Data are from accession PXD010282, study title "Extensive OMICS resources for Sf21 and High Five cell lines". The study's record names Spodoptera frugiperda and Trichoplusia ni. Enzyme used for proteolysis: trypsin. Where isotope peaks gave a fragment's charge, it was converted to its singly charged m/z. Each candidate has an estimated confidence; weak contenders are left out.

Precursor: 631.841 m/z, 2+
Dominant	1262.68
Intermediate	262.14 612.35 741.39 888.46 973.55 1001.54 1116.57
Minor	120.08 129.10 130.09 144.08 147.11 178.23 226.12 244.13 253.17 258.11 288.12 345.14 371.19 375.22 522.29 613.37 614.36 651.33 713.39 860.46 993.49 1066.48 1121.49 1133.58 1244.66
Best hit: LRGGIDEFLDK
Estimated confidence: very high
Next best: none found
Formula: C56H91N15O18 | Monoisotopic mass: 1261.6667 Da | Explained intensity: 87% | From protein: Cyclin-H (LOC113501981, A0A7E5WFD6) | Species: Trichoplusia ni | Precursor neutral mass: 1261.667 Da | Stretches of unproven order: L1-R2, G3-D6
Assigned peaks: y1 +K at 147.11, y2 +D at 262.14, y3 +L at 375.22, y4 +F at 522.29, y5 +E at 651.33, y9 at 993.49, b6 at 612.35, b7 +E at 741.39, b8 +F at 888.46, b9 +L at 1001.54, b10 +D at 1116.57, y1-H2O at 129.10, y1-NH3 at 130.09, y2-H2O at 244.13, b2-NH3 at 253.17, a7 at 713.39, a8 at 860.46, a9 at 973.55, parent at 1262.68, imm F at 120.08